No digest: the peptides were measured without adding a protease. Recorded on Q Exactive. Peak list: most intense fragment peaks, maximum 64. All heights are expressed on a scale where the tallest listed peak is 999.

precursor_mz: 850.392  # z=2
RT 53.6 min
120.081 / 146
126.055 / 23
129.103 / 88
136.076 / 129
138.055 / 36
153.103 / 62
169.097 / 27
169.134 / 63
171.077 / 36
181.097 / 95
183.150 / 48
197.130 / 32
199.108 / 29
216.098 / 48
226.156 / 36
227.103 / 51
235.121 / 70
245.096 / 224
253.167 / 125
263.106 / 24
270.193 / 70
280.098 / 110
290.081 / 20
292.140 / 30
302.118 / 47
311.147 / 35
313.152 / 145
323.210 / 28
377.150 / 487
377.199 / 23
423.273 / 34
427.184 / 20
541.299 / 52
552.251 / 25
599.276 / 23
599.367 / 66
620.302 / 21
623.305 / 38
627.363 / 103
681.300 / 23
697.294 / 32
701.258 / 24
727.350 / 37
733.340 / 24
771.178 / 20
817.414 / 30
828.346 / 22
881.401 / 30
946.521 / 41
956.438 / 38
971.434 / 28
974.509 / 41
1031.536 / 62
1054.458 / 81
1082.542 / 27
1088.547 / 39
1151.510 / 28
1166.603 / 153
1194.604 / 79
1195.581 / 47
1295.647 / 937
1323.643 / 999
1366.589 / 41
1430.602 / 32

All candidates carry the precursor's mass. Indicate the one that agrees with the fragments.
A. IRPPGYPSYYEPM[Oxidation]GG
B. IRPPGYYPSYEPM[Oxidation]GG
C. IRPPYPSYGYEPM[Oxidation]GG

Answer: C
Looking at matched b and y ions, we get 7 for A, 7 for B and 9 for C.

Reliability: almost certain, 99%
Fragment ions:
* 1323.643 = b11+
* 1295.647 = a11+
* 377.150 = y4+
* 1166.603 = a10+
* 313.152 = y4-CH4SO+
* 136.076 = imm. Y
* 253.167 = b2-NH3+
* 280.098 = y3+
* 627.363 = b5+
* 1194.604 = b10+
* 270.193 = b2+
* 599.367 = a5+
* 1031.536 = b9+
* 216.098 = y3-CH4SO+
* 302.118 = int. PM[Oxidation]G
* 946.521 = a8+
* 974.509 = b8+
* 1430.602 = y13+